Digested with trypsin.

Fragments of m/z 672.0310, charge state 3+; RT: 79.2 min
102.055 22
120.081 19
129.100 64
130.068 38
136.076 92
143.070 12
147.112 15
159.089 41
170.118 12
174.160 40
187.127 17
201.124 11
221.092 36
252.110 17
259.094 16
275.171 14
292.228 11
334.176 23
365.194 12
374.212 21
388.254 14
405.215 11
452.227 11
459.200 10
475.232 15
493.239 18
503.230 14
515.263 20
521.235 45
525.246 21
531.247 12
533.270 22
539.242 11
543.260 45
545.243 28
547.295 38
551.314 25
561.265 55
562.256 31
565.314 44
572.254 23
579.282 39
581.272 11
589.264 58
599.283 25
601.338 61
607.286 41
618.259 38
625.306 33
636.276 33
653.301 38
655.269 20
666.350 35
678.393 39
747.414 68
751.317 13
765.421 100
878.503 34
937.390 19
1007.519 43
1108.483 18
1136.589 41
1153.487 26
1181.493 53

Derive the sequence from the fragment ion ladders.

With m/z 672.0310 and charge 3+, the precursor has a neutral mass of 2013.071 Da.

From a start of water plus a proton (19.018), the y ions read from the C-terminal end:
y1 147.112: +128.094 = K
y2 275.171: +128.059 = Q
y3 388.254: +113.083 = L/I
y4 551.314: +163.060 = Y
y5 666.350: +115.036 = D
Remaining mass between the last y ion and MH+: 1347.73 = a stretch that the mass alone does not identify

Start at 1.007 (a proton) and follow the b series from the N-terminus:
b2 252.110: +251.103 = maybe H + N; order not shown
b3 365.194: +113.084 = L/I
b4 452.227: +87.033 = S
b5 565.314: +113.087 = L/I
b6 678.393: +113.079 = L/I
b7 765.421: +87.028 = S
b8 878.503: +113.082 = L/I
b10 1136.589: +258.086 = tentatively E + E

Given the precursor mass, the b ion at 1136.589 and the y ion at 666.350 break bonds that are 212.15 apart: maybe L/I + V; order not shown

Result: (251.103 Da)LSLLSL(258.086 Da)(212.15 Da)DYLQK, incomplete where a mass is shown. L = Leu or Ile.

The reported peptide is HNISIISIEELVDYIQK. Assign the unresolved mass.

The gap of 251.103 is HN, calculated 251.102.
The gap of 258.086 is EE, calculated 258.085.
The gap of 212.15 is LV, calculated 212.152.
Total: 2013.078 Da calculated, 2013.071 Da from the precursor.

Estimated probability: 98%
Fragment matches: 102.055 (E immonium); 136.076 (Y immonium); 147.112 (y1); 252.110 (b2); 275.171 (y2); 365.194 (b3); 374.212 (b7-H2O²⁺); 388.254 (y3); 405.215 (int(YIQ)); 452.227 (b4); 547.295 (b5-H2O); 551.314 (y4); 565.314 (b5); 666.350 (y5); 678.393 (b6); 747.414 (b7-H2O); 765.421 (b7); 878.503 (b8); 1136.589 (b10)